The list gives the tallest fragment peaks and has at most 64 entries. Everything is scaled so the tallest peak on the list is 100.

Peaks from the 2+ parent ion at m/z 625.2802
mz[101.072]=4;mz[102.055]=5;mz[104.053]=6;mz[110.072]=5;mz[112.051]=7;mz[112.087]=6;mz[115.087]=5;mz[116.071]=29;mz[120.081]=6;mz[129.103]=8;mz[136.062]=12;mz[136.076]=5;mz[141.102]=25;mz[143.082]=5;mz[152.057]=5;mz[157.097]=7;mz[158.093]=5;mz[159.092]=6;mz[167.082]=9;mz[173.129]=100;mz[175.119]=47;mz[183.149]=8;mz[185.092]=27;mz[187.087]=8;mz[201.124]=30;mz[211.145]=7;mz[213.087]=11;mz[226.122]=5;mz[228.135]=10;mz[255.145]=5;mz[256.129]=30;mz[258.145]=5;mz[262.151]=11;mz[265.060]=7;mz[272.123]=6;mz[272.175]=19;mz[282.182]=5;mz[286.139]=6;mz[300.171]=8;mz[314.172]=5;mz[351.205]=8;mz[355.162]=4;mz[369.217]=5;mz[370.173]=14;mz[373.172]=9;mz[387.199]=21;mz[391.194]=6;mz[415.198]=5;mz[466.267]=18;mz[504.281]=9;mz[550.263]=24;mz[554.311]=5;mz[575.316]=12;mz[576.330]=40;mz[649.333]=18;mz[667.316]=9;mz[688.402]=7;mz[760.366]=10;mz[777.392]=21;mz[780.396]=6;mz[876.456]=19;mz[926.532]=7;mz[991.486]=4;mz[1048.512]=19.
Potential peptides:
1) LWDSPSPLAS(ph)P (95%)
Modifications: phosphorylation on S10 | Molecular formula: C54H81N12O20P | Calculated monoisotopic mass: 1248.5428 Da | Error: +2.5 ppm | Share of listed intensity explained: 23% | Cleavages seen: 3 of 10 | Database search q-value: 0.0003 | Protein: Fungal specific transcription factor (col-20, Q7SGH7) | Residues: 744-754 | Observed mass: 1248.546 Da | Residues whose order the peaks leave open: L1-W2, S4-S10
Fragment ions:
256.129,y3-H3PO4
116.071,y1
185.092,y2-H3PO4
387.199,a3
272.175,a2
466.267,y5-H3PO4
300.171,b2
265.060,y2-H2O
159.092,W immonium
272.123,internal SPS
369.217,y4-H3PO4
282.182,internal PLA
415.198,b3

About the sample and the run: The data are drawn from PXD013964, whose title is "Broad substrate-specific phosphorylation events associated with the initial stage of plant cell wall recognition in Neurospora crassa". Derived from Neurospora crassa. The sample: strain: FGSC 2489; genotype: wild type; medium: Vogel's salts, pre-grown on 2% sucrose; treatment: glucomannodextrins; dose: 2 mM; time: 2 minute; extract: IMAC phosphopeptide enrichment. The protease used was trypsin. Spectra from Q Exactive.